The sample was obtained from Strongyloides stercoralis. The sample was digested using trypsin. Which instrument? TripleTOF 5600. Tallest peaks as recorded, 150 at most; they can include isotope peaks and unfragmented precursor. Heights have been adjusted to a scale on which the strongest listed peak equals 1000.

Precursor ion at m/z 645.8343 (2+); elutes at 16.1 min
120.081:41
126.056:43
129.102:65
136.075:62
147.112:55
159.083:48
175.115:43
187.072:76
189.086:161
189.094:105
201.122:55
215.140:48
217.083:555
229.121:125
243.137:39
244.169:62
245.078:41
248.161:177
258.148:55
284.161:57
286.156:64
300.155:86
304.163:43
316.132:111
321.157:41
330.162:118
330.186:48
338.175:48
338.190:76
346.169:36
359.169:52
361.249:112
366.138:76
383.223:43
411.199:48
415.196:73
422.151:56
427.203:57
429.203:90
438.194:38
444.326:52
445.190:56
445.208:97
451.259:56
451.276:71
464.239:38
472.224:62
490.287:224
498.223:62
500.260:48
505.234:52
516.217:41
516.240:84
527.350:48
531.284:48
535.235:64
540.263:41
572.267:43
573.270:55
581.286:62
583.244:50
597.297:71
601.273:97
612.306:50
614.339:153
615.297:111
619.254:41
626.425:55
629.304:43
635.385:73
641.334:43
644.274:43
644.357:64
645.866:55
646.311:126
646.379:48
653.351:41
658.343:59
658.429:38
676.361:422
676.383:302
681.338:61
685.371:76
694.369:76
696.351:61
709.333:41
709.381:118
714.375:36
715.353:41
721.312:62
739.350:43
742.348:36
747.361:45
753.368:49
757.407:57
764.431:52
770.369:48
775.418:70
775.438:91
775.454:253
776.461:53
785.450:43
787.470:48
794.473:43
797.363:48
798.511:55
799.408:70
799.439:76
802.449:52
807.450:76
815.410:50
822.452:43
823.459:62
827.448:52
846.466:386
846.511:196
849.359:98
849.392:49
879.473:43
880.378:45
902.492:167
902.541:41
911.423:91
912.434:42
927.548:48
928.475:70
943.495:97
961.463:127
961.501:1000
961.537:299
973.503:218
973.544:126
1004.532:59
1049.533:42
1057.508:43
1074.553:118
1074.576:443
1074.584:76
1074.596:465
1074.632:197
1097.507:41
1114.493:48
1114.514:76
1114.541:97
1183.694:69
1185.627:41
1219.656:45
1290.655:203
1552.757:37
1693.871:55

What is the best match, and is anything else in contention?
SEIDAVWELTK
Reliability: 99%

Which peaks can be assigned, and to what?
[(961.501, "y(8)"), (217.083, "b(2)"), (676.361, "y(5)"), (846.466, "y(7)"), (490.287, "y(4)"), (1290.655, "precursor"), (248.161, "y(2)"), (189.086, "a(2)"), (330.162, "b(3)"), (361.249, "y(3)"), (615.297, "b(6)"), (943.495, "y(8)-H2O"), (775.438, "y(6)"), (300.155, "int. IDA"), (516.240, "b(5)"), (1074.584, "y(9)"), (415.196, "int. VWE"), (597.297, "b(6)-H2O"), (129.102, "y(1)-H2O"), (498.223, "b(5)-H2O"), (658.343, "y(5)-H2O"), (445.190, "b(4)"), (147.112, "y(1)"), (1185.627, "y(10)-H2O")]

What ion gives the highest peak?
The ion y(8) gives the peak at m/z 961.501; it corresponds to the last 8 residues (DAVWELTK), charge 1+.